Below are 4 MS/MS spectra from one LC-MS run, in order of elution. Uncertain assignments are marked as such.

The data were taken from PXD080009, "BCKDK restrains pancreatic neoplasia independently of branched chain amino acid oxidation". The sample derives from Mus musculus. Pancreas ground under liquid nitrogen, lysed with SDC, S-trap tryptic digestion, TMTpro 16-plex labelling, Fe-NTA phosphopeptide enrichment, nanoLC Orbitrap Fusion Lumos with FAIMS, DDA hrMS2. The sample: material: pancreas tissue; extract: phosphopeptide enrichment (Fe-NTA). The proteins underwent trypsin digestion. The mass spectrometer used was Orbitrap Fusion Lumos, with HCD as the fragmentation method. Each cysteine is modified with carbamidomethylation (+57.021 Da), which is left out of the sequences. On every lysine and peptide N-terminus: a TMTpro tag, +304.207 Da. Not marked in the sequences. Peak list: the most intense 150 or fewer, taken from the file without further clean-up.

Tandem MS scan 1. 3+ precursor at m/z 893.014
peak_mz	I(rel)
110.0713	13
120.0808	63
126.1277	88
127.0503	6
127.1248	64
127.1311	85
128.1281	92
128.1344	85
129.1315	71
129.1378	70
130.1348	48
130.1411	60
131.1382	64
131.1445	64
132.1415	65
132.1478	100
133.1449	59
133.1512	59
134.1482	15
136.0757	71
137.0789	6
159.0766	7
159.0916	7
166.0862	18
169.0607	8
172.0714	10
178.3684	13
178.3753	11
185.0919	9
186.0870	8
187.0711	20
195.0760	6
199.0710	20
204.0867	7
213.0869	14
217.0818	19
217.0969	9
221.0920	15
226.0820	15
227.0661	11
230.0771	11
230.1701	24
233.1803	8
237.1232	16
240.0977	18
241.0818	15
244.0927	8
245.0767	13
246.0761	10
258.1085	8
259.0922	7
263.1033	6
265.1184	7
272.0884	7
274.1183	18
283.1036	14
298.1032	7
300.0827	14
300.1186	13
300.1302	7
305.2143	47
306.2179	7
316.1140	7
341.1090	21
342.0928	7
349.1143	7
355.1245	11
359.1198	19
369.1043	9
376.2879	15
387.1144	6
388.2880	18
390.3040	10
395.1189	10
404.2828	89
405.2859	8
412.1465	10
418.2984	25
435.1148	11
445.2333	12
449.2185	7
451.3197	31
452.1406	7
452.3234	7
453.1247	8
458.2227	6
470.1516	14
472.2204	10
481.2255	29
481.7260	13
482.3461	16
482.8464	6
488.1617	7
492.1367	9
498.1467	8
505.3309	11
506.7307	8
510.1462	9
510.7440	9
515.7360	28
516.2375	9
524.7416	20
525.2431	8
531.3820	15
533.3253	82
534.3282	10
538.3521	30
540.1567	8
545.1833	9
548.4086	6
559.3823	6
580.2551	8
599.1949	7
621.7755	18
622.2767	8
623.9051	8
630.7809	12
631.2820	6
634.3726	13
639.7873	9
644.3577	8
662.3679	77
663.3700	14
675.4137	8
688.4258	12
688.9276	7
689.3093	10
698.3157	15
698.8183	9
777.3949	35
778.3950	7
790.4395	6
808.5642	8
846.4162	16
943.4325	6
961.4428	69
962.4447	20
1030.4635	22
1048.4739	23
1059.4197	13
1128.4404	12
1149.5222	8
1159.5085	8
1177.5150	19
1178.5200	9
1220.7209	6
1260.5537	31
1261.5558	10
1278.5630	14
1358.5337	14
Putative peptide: VEEDS(+79.97)DSETYGEENDEQGNF (0.99)
Modifications: phosphorylation on S5
Molecular formula: C100[13C]7H155N24[15N]2O52P
Intensity explained: 63%
Bonds covered: 6 of 19
Protein: Cell death regulator Aven (Aven, Q9D9K3)
Observed mass: 2676.020 Da
Peptide ends: one end was not made by the enzyme
Matched peaks: 120.0808 immonium F, 126.1277 reporter, 127.1248 reporter, 127.1311 reporter, 128.1281 reporter, 128.1344 reporter, 129.1315 reporter, 129.1378 reporter, 130.1348 reporter, 130.1411 reporter, 131.1382 reporter, 131.1445 reporter, 132.1415 reporter, 132.1478 reporter, 133.1449 reporter, 133.1512 reporter, 134.1482 reporter, 136.0757 immonium Y, 137.0789 immonium Y 13C, 166.0862 y1, 263.1033 y2-NH3, 298.1032 int. GEE-H2O, 300.1302 int. QGN, 305.2143 cleaved tag, 306.2179 cleaved tag 13C, 316.1140 int. GEE, 341.1090 int. END-H2O, 359.1198 int. END, 376.2879 a1, 404.2828 b1, 405.2859 b1 13C, 488.1617 int. EEND, 505.3309 a2, 533.3253 b2, 534.3282 b2 13C, 634.3726 a3, 644.3577 b3-H2O, 662.3679 b3, 663.3700 b3 13C, 777.3949 b4, 778.3950 b4 13C, 846.4162 b5-H3PO4, 961.4428 b6-H3PO4, 962.4447 b6-H3PO4 13C, 1048.4739 b7-H3PO4, 1059.4197 b6, 1128.4404 b7-H2O, 1177.5150 b8-H3PO4, 1178.5200 b8-H3PO4 13C, 1278.5630 b9-H3PO4, 1358.5337 b9-H2O

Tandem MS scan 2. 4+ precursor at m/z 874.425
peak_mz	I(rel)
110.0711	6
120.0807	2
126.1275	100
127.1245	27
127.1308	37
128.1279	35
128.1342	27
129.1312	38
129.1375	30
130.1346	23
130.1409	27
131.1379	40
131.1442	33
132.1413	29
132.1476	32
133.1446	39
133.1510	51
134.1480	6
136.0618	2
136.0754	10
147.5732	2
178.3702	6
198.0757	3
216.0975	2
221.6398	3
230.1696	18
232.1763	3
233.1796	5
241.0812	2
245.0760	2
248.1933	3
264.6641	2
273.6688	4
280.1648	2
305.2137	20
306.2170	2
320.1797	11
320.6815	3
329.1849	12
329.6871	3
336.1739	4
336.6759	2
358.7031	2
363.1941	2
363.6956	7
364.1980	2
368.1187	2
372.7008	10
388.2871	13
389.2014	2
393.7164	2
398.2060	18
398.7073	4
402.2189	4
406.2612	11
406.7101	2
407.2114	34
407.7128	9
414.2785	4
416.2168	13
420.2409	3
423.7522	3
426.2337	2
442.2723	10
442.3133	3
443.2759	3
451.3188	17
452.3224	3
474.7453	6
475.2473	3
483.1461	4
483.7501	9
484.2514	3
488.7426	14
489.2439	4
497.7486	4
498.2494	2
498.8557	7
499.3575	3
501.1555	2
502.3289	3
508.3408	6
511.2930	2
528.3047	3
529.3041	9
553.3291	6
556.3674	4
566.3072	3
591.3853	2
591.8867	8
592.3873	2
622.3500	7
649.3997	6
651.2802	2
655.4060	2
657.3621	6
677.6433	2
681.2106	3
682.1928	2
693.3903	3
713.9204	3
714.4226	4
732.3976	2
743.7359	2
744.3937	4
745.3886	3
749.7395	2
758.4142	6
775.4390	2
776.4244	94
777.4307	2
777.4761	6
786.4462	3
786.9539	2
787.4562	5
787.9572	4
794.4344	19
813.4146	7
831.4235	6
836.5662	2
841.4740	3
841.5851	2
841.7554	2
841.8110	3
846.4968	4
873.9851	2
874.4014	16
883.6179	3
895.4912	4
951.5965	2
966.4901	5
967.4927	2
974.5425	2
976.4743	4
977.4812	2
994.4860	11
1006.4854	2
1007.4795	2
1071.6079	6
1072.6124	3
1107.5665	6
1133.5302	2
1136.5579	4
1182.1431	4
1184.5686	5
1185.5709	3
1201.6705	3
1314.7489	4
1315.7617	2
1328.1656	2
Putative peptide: HSQSSYIS(+79.97)SDNDSEFEDADIKK (0.45); else HSQSSYISS(+79.97)DNDSEFEDADIKK (0.45); else HSQSSYISSDNDS(+79.97)EFEDADIKK (0.05)
Protein: Serine/threonine-protein kinase WNK2 (Wnk2, Q3UH66)
Observed mass: 3493.671 Da
Matched peaks for the leading candidate: 110.0711 immonium H, 120.0807 immonium F, 126.1275 reporter, 127.1245 reporter, 127.1308 reporter, 128.1279 reporter, 128.1342 reporter, 129.1312 reporter, 129.1375 reporter, 130.1346 reporter, 130.1409 reporter, 131.1379 reporter, 131.1442 reporter, 132.1413 reporter, 132.1476 reporter, 133.1446 reporter, 133.1510 reporter, 134.1480 reporter, 136.0754 immonium Y, 221.6398 b1++, 305.2137 cleaved tag, 306.2170 cleaved tag 13C, 320.1797 b3-H2O++, 320.6815 b3-H2O++ 13C, 329.1849 b3++, 329.6871 b3++ 13C, 363.6956 b4-H2O++, 364.1980 b4-H2O++ 13C, 368.1187 int. IS(+79.97)S, 372.7008 b4++, 407.2114 b5-H2O++, 407.7128 b5-H2O++ 13C, 414.2785 a1, 416.2168 b5++, 442.2723 b1, 442.3133 y2++, 443.2759 b1 13C, 451.3188 y1, 452.3224 y1 13C, 483.1461 int. IS(+79.97)SD, 488.7426 b6-H2O++, 489.2439 b6-H2O++ 13C, 497.7486 b6++, 498.2494 b6++ 13C, 498.8557 y3++, 499.3575 y3++ 13C, 511.2930 b2-H2O, 529.3041 b2, 556.3674 y4++, 591.8867 y5++, 592.3873 y5++ 13C, 649.3997 y6++, 657.3621 b3, 713.9204 y7++, 714.4226 y7++ 13C, 744.3937 b4, 787.4562 y8++, 787.9572 y8++ 13C, 813.4146 b5-H2O, 831.4235 b5, 883.6179 y2, 895.4912 y10++, 966.4901 a6, 967.4927 a6 13C, 976.4743 b6-H2O, 977.4812 b6-H2O 13C, 994.4860 b6, 1107.5665 b7

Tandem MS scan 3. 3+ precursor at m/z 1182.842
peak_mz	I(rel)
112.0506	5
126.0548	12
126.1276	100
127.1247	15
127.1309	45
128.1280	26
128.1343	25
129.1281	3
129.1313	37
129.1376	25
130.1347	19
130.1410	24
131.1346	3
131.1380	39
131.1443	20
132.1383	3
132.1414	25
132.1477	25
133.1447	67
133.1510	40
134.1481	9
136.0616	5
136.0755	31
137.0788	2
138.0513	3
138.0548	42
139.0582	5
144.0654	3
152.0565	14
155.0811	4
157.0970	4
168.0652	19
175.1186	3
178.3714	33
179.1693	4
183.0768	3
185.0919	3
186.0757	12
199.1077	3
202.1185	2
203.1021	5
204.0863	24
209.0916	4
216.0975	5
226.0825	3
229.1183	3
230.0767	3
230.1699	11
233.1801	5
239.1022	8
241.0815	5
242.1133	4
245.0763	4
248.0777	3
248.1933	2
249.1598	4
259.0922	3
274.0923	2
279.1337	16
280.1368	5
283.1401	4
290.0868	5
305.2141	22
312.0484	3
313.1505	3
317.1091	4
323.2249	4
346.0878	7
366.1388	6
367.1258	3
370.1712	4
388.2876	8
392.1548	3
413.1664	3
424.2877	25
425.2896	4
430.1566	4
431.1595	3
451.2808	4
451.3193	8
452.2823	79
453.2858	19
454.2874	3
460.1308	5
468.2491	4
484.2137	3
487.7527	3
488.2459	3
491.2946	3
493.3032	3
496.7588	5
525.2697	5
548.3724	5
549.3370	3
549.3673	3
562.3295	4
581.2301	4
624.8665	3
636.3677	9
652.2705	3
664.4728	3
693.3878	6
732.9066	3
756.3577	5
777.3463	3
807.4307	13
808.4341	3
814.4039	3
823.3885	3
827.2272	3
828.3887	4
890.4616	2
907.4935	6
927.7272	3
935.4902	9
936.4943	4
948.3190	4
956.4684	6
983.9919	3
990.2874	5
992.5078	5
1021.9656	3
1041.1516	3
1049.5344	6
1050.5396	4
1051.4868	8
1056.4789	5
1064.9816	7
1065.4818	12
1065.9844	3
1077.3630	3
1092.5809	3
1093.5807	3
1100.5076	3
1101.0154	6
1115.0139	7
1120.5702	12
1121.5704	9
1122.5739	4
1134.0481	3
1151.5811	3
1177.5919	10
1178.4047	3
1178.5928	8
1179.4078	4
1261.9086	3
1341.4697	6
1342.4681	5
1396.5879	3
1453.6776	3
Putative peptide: FPSGNQGGAGPSQGSGGGTGGSVYTEDNDDDLYG plus a sodium ion in place of a proton (+21.982 Da), site not determined (0.40)
Observed mass: 3545.504 Da
Matched peaks: 126.1276 reporter, 127.1247 reporter, 127.1309 reporter, 128.1280 reporter, 128.1343 reporter, 129.1281 reporter, 129.1313 reporter, 129.1376 reporter, 130.1347 reporter, 130.1410 reporter, 131.1346 reporter, 131.1380 reporter, 131.1443 reporter, 132.1383 reporter, 132.1414 reporter, 132.1477 reporter, 133.1447 reporter, 133.1510 reporter, 134.1481 reporter, 136.0755 immonium Y, 137.0788 immonium Y 13C, 216.0975 int. GGT, 239.1022 y2, 242.1133 int. PSG, 283.1401 int. GAGP, 305.2141 cleaved tag, 313.1505 int. PSQ, 346.0878 int. DDD, 370.1712 int. GPSQ, 424.2877 a1, 425.2896 a1 13C, 452.2823 b1, 453.2858 b1 13C, 454.2874 b1 13C2, 460.1308 int. NDDD, 484.2137 int. PSGNQ, 549.3370 b2, 636.3677 b3, 693.3878 b4, 807.4307 b5, 808.4341 b5 13C, 907.4935 a6, 935.4902 b6, 936.4943 b6 13C, 948.3190 y8, 992.5078 b7, 1049.5344 b8, 1050.5396 b8 13C, 1077.3630 y9, 1092.5809 a9, 1093.5807 a9 13C, 1120.5702 b9, 1121.5704 b9 13C, 1122.5739 b9 13C2, 1177.5919 b10, 1178.4047 y10, 1178.5928 b10 13C, 1179.4078 y10 13C, 1341.4697 y11, 1342.4681 y11 13C

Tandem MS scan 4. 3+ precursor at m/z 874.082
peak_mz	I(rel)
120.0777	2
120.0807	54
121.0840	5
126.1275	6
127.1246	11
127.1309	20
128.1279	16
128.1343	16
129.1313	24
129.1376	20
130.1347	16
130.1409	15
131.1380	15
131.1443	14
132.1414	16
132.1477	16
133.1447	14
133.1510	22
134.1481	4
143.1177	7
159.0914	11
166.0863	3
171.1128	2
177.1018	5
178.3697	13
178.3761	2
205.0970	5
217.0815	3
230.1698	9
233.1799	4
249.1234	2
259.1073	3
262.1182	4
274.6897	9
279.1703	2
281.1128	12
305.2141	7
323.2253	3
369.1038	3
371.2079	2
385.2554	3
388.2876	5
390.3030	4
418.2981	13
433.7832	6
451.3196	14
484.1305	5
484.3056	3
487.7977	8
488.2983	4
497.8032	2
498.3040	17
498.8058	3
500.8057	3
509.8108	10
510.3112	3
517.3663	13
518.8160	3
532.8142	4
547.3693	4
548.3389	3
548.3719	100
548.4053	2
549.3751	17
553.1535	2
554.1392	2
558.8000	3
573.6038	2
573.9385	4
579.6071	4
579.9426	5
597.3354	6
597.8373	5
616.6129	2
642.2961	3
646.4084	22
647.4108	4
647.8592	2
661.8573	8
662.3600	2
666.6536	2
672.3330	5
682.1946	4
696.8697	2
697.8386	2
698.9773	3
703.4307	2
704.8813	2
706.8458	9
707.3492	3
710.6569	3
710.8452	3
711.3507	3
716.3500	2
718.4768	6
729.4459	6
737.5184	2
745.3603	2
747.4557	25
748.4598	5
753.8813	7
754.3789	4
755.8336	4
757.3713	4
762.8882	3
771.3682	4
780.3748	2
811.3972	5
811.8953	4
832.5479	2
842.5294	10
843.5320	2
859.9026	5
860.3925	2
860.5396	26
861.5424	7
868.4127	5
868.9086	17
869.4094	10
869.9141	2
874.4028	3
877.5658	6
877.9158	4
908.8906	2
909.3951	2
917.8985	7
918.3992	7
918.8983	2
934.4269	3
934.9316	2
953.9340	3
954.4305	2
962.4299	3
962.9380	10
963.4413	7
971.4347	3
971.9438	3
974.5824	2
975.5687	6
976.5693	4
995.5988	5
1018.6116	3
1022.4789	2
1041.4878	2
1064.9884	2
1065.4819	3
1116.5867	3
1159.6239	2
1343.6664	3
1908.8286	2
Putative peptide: IVETIN(+0.98)S(+79.97)DSDS(+79.97)EFGIPK (0.85)
Modifications: deamidation on N6, phosphorylation on S7 and phosphorylation on S11
Molecular formula: C96[13C]14H178N20[15N]4O44P2
Intensity explained: 59%
Bonds covered: 9 of 16
Protein: DNA topoisomerase 2-beta (Top2b, Q64511)
Observed mass: 2619.224 Da
Matched peaks: 120.0807 immonium F, 121.0840 immonium F 13C, 126.1275 reporter, 127.1246 reporter, 127.1309 reporter, 128.1279 reporter, 128.1343 reporter, 129.1313 reporter, 129.1376 reporter, 130.1347 reporter, 130.1409 reporter, 131.1380 reporter, 131.1443 reporter, 132.1414 reporter, 132.1477 reporter, 133.1447 reporter, 133.1510 reporter, 134.1481 reporter, 143.1177 int. GI-CO, 171.1128 int. GI, 177.1018 int. FG-CO, 205.0970 int. FG, 274.6897 y2++, 305.2141 cleaved tag, 390.3030 a1, 418.2981 b1, 451.3196 y1, 517.3663 b2, 548.3719 y2, 549.3751 y2 13C, 646.4084 b3, 647.4108 b3 13C, 718.4768 y4, 729.4459 b4-H2O, 747.4557 b4, 748.4598 b4 13C, 832.5479 a5, 842.5294 b5-H2O, 843.5320 b5-H2O 13C, 860.5396 b5, 861.5424 b5 13C, 868.4127 parent-NH3+++, 975.5687 b6, 976.5693 b6 13C, 1159.6239 b8-H3PO4